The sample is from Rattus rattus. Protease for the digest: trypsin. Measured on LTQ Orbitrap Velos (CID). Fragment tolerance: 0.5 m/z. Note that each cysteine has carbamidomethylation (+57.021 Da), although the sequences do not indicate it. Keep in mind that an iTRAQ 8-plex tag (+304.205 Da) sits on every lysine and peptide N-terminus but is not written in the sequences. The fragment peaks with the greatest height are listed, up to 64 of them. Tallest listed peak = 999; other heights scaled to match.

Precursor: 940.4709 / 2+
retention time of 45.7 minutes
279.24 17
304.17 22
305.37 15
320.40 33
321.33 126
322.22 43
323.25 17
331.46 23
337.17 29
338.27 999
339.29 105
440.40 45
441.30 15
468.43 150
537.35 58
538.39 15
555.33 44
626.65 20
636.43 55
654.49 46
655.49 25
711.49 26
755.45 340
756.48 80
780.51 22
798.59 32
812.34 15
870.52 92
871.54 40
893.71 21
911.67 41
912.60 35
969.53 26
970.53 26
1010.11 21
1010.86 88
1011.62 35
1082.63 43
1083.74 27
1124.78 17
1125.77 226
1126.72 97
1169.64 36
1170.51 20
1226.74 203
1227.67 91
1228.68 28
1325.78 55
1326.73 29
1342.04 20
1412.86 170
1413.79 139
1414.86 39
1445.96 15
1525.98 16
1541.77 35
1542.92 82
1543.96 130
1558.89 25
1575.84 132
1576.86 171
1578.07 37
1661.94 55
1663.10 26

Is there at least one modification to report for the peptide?
No modifications to list.

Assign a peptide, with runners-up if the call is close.
1. YSVGSLVDSQSDYR [secure, 99%]

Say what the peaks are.
y2 338.27, y6 755.45, b8 1125.77, y11 1226.74, y13 1412.86, b1 468.43, y13 M+1 1413.79, y2-NH3 321.33, b8 M+1 1126.72, y7 870.52, y11 M+1 1227.67, b7 1010.86, b12 1542.92, y6 M+1 756.48, b2-H2O 537.35, y12 1325.78, b3-H2O 636.43, b3 654.49, a1 440.40, b2 555.33, y9 1082.63, b6 911.67, y7 M+1 871.54, y10 1169.64, y2-H2O 320.40, b5 798.59, y12 M+1 1326.73, y9 M+1 1083.74, b4 711.49, y8 969.53, b3 M+1 655.49, b5-H2O 780.51, b6-H2O 893.71, y10 M+1 1170.51, b12-NH3 1525.98

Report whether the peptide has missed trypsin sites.
Zero missed sites.